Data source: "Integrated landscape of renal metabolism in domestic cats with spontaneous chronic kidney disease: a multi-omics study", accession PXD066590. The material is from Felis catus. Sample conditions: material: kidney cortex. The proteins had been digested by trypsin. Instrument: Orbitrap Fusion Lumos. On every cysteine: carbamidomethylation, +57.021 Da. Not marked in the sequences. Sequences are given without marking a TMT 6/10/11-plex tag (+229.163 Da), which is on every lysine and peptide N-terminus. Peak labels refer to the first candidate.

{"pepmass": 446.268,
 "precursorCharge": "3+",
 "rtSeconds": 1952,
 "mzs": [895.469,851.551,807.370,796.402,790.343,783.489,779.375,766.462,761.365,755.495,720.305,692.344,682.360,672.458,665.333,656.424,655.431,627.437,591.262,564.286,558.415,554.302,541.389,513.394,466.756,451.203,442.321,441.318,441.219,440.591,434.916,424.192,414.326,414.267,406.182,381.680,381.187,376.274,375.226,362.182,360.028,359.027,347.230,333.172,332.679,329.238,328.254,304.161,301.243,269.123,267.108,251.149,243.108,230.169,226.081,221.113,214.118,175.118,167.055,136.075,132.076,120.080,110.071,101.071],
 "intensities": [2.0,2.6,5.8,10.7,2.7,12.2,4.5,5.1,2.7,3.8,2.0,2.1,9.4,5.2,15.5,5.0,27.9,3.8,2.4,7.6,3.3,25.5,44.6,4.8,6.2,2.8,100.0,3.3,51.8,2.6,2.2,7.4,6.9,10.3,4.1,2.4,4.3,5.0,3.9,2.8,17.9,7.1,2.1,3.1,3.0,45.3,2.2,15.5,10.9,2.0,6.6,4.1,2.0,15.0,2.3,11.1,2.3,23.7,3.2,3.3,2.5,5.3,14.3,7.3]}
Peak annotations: 101.071 is Imm-Q, 110.071 is Imm-H, 175.118 is y1, 214.118 is VN internal, 221.113 is y3++, 230.169 is intact tag, 243.108 is NQ internal, 251.149 is LH internal, 267.108 is HE internal, 301.243 is a1, 304.161 is y2, 329.238 is b1, 332.679 is y5-H2O++, 333.172 is y5-NH3++, 414.326 is a2, 424.192 is y3-NH3, 440.591 is precursor-NH3+++, 441.219 is y3, 442.321 is b2, 513.394 is a3, 541.389 is b3, 554.302 is y4, 627.437 is a4, 655.431 is b4, 665.333 is y5-NH3, 682.360 is y5, 755.495 is a5, 766.462 is b5-NH3, 779.375 is y6-NH3, 783.489 is b5, 796.402 is y6, 895.469 is y7
Peptide: VLVNQLHER (0.99)
Molecular formula: C56[13C]4H102N17[15N]O16
Theoretical neutral mass: 1335.7826 Da
Cleavages seen: 8 of 8
Measured neutral mass: 1335.782 Da
Stretches of unproven order: none